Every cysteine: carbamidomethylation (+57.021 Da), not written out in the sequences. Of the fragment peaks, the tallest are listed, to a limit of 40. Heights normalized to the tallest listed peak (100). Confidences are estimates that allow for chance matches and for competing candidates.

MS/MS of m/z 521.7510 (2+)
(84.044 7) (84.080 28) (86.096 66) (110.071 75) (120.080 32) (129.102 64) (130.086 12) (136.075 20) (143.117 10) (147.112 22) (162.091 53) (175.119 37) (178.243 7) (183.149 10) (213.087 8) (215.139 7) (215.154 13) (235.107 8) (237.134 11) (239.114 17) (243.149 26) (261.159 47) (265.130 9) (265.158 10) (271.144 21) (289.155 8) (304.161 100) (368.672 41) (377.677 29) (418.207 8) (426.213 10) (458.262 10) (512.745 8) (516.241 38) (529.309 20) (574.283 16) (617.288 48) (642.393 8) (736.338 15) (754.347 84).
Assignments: imm(E-H2O) (84.044), imm(H) (110.071), imm(F) (120.080), a1 (162.091), y1 (175.119), internal PD (213.087), internal VH (237.134), internal HT (239.114), a2 (261.159), b2-H2O (271.144), b2 (289.155), y2 (304.161), y6-H2O²⁺ (368.672), y6²⁺ (377.677), y7-H2O²⁺ (418.207), b3 (426.213), prec-H2O²⁺ (512.745), y4 (516.241), y5 (617.288), y6-H2O (736.338), y6 (754.347)
Sequences that fit: {"(ac)-FVHTPDER": "80%", "something unlisted": "20%"}

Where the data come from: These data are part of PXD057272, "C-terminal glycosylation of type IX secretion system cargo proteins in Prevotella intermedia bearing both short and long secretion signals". Origin (species): Prevotella intermedia ATCC 25611 = DSM 20706. Enzymatic digestion was performed using trypsin. Data were collected on Orbitrap Fusion Lumos.